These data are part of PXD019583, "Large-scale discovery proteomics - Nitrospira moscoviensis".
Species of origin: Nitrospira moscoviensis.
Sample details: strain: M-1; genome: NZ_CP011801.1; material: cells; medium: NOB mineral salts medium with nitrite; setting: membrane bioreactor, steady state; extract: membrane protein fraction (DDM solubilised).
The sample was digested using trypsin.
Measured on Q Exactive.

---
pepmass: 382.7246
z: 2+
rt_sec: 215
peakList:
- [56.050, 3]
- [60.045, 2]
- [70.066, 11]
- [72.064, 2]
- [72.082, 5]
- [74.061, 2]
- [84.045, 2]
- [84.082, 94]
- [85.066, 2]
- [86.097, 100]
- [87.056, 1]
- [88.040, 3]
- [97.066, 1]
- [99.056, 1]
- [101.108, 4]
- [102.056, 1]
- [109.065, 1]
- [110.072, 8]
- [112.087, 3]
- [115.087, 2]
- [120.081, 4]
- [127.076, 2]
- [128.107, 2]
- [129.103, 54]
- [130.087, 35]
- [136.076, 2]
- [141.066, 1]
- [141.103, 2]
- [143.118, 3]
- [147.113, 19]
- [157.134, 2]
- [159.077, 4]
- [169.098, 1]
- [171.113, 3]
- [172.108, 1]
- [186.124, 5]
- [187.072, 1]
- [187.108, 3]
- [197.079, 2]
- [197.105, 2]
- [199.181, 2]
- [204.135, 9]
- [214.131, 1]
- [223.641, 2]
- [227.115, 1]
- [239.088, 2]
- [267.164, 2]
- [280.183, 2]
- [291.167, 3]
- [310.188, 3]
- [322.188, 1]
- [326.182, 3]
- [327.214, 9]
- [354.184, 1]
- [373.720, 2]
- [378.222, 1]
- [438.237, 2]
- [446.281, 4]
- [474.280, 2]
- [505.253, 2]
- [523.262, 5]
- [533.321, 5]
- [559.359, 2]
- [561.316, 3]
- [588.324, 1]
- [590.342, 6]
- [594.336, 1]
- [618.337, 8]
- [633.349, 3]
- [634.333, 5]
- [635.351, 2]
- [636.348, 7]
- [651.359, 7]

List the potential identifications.
  LGRFSGK [99%]

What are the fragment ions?
147.11 (y1); 204.14 (y2); 291.17 (y3); 438.24 (y4); 594.34 (y5); 651.36 (y6); 326.18 (y6^2); 171.11 (b2); 327.21 (b3); 474.28 (b4); 561.32 (b5); 618.34 (b6); 129.10 (y1-H2O); 130.09 (y1-NH3); 186.12 (y2-H2O); 187.11 (y2-NH3); 633.35 (y6-H2O); 634.33 (y6-NH3); 310.19 (b3-NH3); 143.12 (a2); 533.32 (a5); 590.34 (a6); 373.72 (parent-H2O^2); 214.13 (GR internal); 60.05 (immonium S); 84.08 (immonium K-NH3); 86.10 (immonium L/I); 101.11 (immonium K); 112.09 (immonium R-NH3); 120.08 (immonium F)